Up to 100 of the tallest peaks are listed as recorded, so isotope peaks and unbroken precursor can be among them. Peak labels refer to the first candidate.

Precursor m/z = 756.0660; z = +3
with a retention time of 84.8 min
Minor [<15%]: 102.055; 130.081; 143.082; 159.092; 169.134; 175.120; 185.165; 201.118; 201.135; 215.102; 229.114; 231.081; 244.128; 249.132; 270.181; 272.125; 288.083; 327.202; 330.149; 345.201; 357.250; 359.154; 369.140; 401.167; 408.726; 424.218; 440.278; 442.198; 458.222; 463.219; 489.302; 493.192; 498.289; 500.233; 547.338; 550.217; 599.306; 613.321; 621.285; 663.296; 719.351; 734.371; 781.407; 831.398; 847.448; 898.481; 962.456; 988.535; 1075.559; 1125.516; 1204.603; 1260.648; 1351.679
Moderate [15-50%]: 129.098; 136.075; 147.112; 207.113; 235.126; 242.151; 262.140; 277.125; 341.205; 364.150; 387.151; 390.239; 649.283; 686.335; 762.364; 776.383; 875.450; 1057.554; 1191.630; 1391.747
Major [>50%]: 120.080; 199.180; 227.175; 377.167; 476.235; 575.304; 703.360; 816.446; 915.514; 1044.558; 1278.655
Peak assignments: 102.055 E immonium; 120.080 F immonium; 136.075 Y immonium; 147.112 y1; 199.180 a2; 215.102 int VD; 227.175 b2; 242.151 int LQ; 244.128 y2-H2O; 262.140 y2; 270.181 int GVL; 272.125 int DGV; 288.083 int DDG; 327.202 int QVV; 359.154 y3-H2O; 364.150 int SFE; 377.167 y3; 387.151 int VDDG; 390.239 b3; 408.726 y7++; 458.222 y4-H2O; 463.219 int SFEV; 476.235 y4; 489.302 b4; 493.192 int YVDD; 575.304 y5; 686.335 y6-NH3; 703.360 y6; 776.383 b7; 816.446 y7; 875.450 b8; 898.481 y8-NH3; 915.514 y8; 988.535 b9; 1044.558 y9; 1057.554 b10-H2O; 1075.559 b10; 1191.630 y10; 1260.648 y11-H2O; 1278.655 y11; 1351.679 b12; 1391.747 y12
Peptide: IIYVDDGVLSFEVLQVVDDK (prob. 0.99)
PTMs: none
Molecular formula: C104H164N22O34
Precursor mass error: -0.8 ppm
Share of listed intensity explained: 75%
Bonds covered: 16 of 19
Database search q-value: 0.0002
Measured neutral mass: 2265.176 Da

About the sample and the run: Proteins were proteolysed with trypsin.